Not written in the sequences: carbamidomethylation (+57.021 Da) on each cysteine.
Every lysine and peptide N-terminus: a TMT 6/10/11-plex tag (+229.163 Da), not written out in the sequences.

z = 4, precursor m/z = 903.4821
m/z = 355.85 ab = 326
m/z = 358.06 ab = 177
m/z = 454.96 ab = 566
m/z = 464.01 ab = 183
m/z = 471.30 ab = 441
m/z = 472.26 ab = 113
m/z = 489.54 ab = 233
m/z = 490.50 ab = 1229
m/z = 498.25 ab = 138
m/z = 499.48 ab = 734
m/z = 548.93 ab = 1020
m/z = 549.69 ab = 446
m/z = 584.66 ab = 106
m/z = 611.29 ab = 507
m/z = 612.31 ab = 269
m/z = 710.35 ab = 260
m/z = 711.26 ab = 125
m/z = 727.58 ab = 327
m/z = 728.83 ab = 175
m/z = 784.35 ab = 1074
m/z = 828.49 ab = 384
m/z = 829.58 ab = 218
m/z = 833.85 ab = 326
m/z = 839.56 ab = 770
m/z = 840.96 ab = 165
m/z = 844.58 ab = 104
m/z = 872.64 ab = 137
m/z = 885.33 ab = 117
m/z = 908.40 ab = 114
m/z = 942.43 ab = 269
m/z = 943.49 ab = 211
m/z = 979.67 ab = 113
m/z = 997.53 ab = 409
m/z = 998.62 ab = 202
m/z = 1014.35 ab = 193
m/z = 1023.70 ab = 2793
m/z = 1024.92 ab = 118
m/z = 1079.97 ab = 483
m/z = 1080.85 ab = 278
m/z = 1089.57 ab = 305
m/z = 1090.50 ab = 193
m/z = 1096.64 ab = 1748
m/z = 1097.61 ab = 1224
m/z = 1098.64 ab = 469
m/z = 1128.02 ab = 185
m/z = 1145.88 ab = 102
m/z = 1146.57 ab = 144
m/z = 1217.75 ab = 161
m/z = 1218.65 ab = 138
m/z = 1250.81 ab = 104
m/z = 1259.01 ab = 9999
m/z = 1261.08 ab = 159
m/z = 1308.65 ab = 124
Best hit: GPNLVESAVPEMIPPTLFGLTEFNPEIQVSR (fairly confident, 90%)
Mods: only the fixed ones
Calculated monoisotopic mass: 3609.8956 Da
Mass error: +1.0 ppm
Cleavages seen: 9 of 30
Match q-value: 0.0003
Measured neutral mass: 3609.899 Da
Stretches of unproven order: G1-L4, S7-A8, P10-I13, P14-E22, P25-R31
Interpreted peaks:
- 471.30: y4-H2O
- 472.26: y4-H2O isotope
- 490.50: b8-H2O 2+
- 548.93: b9 2+
- 611.29: b4
- 612.31: b4 isotope
- 710.35: b5
- 711.26: b5 isotope
- 784.35: b13 2+
- 828.49: y7
- 829.58: y7 isotope
- 839.56: b6
- 942.43: y8
- 997.53: b8
- 998.62: b8 isotope
- 1089.57: y9
- 1090.50: y9 isotope
- 1096.64: b9
- 1097.61: b9 isotope

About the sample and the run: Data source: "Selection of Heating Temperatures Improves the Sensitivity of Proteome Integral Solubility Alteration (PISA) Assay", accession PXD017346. Source organism: Homo sapiens. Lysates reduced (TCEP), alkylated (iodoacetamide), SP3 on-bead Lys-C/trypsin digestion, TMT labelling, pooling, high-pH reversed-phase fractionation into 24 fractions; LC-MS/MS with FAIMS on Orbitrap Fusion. Sample details: material: cell line lysate. Protease: trypsin. These are CID spectra acquired on Orbitrap Fusion. MS2 resolution: low (0.5 m/z tolerance).